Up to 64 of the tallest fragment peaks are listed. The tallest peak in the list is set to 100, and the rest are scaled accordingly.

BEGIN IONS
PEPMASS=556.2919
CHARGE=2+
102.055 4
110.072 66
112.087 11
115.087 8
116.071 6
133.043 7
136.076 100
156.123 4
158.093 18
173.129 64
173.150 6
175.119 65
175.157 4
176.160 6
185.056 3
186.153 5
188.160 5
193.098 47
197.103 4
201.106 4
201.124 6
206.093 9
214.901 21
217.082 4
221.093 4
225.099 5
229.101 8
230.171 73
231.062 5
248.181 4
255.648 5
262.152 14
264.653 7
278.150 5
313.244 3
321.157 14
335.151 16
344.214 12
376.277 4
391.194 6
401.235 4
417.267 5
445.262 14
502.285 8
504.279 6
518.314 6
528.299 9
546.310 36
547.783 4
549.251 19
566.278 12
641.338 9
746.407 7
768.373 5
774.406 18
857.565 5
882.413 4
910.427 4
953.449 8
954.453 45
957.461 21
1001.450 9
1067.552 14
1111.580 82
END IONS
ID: (tmt)-NTTPMYR - 90%
PTMs: a TMT 6/10/11-plex tag on the N-terminus; Mass error: -0.2 ppm; Backbone bonds with an ion: 5 of 6; Measured neutral mass: 1110.569 Da; Order taken from the database: P4-M5
Fragment assignments:
* 136.076 = immonium Y
* 1111.580 = precursor
* 230.171 = cleaved tag
* 175.119 = y1
* 546.310 = b3
* 549.251 = y4-NH3
* 774.406 = b5
* 158.093 = y1-NH3
* 445.262 = b2
* 321.157 = y2-NH3
* 566.278 = y4
* 344.214 = b1
* 112.087 = immonium R-NH3
* 528.299 = b3-H2O
* 746.407 = a5
* 518.314 = a3
* 768.373 = y6
* 417.267 = a2
* 547.783 = precursor-NH3 2+

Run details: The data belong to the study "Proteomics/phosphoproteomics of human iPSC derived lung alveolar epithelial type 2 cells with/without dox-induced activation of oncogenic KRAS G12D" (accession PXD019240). The sample derives from Homo sapiens. The peptides result from digestion with trypsin. The mass spectrometer used for acquisition was Q Exactive HF-X. The peak lists were processed by MaxQuant, which moves fragments of known charge to their 1+ m/z.